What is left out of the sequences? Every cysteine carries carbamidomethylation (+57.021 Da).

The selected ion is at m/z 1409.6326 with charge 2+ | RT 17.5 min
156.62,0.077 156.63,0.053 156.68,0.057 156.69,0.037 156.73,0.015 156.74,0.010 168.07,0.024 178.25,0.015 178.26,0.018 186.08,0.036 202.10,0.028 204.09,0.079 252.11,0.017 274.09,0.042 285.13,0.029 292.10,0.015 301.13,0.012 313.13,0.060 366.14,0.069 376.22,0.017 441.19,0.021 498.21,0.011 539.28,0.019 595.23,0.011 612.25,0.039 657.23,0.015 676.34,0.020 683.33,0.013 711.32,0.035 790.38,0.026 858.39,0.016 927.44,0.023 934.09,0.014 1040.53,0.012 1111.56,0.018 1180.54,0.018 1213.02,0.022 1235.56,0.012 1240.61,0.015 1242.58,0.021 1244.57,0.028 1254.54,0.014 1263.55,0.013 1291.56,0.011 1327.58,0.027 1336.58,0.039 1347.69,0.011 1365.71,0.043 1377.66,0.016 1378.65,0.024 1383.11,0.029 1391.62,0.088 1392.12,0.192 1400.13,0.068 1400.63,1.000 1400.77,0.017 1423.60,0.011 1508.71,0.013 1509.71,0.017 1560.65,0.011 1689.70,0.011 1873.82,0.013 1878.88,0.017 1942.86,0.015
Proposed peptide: W(+15.99)QEGNVFSCSVMHEALHNHYTQK
Assignment confidence: moderate, 70%
Alternatives: another sequence or form (very weak, 30%)
Neutral mass: 2817.251 Da
Marked peaks: [(1400.63, "precursor-H2O++"), (313.13, "b2-H2O"), (1336.58, "b22++"), (1244.57, "y21++"), (1327.58, "b22-H2O++"), (790.38, "y6"), (927.44, "y7"), (1213.02, "b20-H2O++"), (676.34, "y5"), (539.28, "y4"), (1111.56, "y9"), (252.11, "HN internal"), (1509.71, "y12 isotope"), (376.22, "y3"), (1377.66, "y11"), (1240.61, "y10"), (1508.71, "y12"), (1263.55, "b21-H2O++"), (1235.56, "y21-H2O++"), (1040.53, "y8"), (301.13, "HY internal")]

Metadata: Source organism: Homo sapiens. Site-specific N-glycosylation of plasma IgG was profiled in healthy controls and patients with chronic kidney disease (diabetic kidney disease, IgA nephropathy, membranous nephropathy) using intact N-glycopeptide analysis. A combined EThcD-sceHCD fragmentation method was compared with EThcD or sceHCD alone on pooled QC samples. Conditions of this sample: material: blood plasma IgG; clinical group: healthy control. The digesting enzyme was trypsin. Mass spectrometer: Orbitrap Fusion Lumos. Fragmentation method: HCD.